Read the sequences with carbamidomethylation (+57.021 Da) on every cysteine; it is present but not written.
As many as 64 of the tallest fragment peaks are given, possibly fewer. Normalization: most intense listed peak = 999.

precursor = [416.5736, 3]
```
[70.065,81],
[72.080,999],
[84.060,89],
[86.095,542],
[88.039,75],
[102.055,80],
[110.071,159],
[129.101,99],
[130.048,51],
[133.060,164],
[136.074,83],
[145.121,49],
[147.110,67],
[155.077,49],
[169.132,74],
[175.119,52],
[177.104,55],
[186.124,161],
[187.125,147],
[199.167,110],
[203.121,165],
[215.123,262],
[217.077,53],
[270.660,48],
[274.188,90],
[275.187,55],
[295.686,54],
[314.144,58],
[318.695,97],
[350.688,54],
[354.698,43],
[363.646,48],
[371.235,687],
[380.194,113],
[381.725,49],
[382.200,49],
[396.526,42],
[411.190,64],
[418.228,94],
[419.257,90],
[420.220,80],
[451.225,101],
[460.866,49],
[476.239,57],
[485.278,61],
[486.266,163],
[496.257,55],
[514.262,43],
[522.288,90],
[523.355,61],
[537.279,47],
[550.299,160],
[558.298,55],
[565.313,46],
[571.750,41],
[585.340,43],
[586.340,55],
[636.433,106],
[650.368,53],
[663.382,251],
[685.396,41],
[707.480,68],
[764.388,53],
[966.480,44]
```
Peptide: LEHAVIVDPVR [0.99]
Modifications: none
Chemical formula: C56H94N16O16
Monoisotopic mass: 1246.7034 Da
Error: -3.5 ppm
Intensity explained: 53%
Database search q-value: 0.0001
Interpreted peaks: 175.119 -> y1, 274.188 -> y2, 371.235 -> y3, 186.124 -> y3++, 486.266 -> y4, 585.340 -> y5, 380.194 -> b3, 451.225 -> b4, 550.299 -> b5, 663.382 -> b6, 381.725 -> b7++, 70.065 -> Imm-P, 72.080 -> Imm-V, 86.095 -> Imm-L/I, 88.039 -> Imm-D, 102.055 -> Imm-E, 110.071 -> Imm-H

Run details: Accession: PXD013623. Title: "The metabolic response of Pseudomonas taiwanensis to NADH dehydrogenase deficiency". The material is from Pseudomonas taiwanensis. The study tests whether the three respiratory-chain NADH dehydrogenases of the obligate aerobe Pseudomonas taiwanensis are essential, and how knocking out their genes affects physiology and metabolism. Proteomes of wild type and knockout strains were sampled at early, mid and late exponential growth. Cells sampled at OD600 0.5, 2.5 and after glucose depletion; proteins extracted from biomass and prepared for shotgun proteomics by a published protocol; LC-MS on an Agilent 6550 iFunnel Q-TOF. Recorded for this sample: strain: VLB120; material: cells. The peptides result from digestion with trypsin. The data come from 6550 iFunnel Q-TOF LC/MS.